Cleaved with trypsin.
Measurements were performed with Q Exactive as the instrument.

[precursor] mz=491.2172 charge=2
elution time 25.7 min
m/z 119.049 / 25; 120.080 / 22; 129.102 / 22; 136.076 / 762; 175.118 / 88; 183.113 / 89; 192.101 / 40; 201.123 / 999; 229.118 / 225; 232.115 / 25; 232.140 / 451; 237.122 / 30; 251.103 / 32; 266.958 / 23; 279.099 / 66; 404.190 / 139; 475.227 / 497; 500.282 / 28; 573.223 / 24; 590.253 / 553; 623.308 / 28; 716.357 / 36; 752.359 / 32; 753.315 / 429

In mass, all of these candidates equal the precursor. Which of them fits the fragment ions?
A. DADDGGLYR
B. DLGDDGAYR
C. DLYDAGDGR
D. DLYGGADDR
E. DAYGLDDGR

C. Counting the matched b and y ions gives 1 for A, 4 for B, 7 for C, 4 for D and 2 for E.

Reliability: 99%
Peak assignments: imm(Y) (136.076); y1 (175.118); a2 (201.123); b2 (229.118); y2 (232.140); internal YD-CO (251.103); internal YD (279.099); y4 (404.190); y5 (475.227); y6-NH3 (573.223); y6 (590.253); y7 (753.315)